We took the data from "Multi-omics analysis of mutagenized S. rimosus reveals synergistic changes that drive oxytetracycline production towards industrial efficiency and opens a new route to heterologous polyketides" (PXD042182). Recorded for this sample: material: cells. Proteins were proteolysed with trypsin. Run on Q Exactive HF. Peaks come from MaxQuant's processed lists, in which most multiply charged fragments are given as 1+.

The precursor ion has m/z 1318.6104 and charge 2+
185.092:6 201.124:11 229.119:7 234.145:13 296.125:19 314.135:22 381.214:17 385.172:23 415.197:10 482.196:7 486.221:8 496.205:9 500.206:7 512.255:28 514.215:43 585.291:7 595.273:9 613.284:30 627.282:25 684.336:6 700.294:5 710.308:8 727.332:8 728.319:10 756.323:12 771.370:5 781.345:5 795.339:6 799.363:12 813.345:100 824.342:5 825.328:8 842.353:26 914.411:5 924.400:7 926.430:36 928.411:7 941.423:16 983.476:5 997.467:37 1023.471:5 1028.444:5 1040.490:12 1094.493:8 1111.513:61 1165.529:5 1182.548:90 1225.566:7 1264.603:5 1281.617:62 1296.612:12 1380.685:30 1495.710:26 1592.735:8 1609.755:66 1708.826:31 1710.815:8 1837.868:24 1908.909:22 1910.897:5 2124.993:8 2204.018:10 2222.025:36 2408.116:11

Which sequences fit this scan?
DIWPSEAEVNDVVANAIGEDMFSK
Assignment confidence: high

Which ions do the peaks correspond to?
y2 (234.145); y3 (381.214); y5 (627.282); y6 (756.323); y7 (813.345); y8 (926.430); y9 (997.467); y10 (1111.513); y11 (1182.548); y12 (1281.617); y13 (1380.685); y14 (1495.710); y15 (1609.755); y16 (1708.826); y17 (1837.868); y18 (1908.909); y21 (2222.025); y22 (2408.116); b2 (229.119); b3 (415.197); b4 (512.255); b6 (728.319); b7 (799.363); b8 (928.411); b16 (1710.815); b20 (2124.993); y7-H2O (795.339); y10-NH3 (1094.493); y11-NH3 (1165.529); y15-NH3 (1592.735); y21-H2O (2204.018); a2 (201.124); a7 (771.370); PS internal (185.092); PSE-H2O internal (296.125); PSE internal (314.135); PSEA internal (385.172); PSEAE internal (514.215); PSEAEV internal (613.284)

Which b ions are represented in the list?
b2, b3, b4, b6, b7, b8, b16 and b20.

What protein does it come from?
Aconitate hydratase (acnA, A0ABY3YWV9), residues 598 to 621.